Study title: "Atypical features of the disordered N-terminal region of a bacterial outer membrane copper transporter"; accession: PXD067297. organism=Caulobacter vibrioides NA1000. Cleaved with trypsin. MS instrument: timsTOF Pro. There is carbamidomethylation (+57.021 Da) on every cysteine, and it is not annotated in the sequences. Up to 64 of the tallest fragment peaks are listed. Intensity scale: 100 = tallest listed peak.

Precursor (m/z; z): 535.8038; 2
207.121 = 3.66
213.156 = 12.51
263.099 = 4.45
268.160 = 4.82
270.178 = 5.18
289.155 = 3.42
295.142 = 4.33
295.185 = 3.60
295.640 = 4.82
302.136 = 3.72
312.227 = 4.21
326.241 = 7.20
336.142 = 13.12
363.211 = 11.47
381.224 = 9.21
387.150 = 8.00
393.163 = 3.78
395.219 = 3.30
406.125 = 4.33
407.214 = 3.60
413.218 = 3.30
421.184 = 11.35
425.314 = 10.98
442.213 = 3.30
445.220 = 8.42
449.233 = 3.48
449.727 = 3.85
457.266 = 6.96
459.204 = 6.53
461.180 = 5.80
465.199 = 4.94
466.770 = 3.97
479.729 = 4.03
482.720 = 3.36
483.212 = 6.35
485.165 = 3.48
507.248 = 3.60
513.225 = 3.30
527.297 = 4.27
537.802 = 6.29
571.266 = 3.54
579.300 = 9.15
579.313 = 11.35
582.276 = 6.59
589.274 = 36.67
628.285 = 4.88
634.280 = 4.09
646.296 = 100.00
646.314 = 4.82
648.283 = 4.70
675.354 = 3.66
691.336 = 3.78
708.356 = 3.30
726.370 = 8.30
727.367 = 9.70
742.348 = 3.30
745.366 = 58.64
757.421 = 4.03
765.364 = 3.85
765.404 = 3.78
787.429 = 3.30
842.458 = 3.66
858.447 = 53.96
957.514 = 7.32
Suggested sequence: LVLVGPAGCGK (0.99)
Chemical formula: C47H83N13O13S | Calculated monoisotopic mass: 1069.5954 Da | Precursor error: -2.2 ppm | Cleavages seen: 6 of 10 | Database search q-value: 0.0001 | Protein's organism: Caulobacter vibrioides | Residues the ladder does not order: P6-A7, G8-K11
Explained peaks: b2 213.156, LVG internal 270.178, y6 2+ 295.142, VLV internal 312.227, b3 326.241, y4 421.184, b4 425.314, parent-NH3 2+ 527.297, y6 589.274, y7 646.296, y8 745.366, y9 858.447, y10 957.514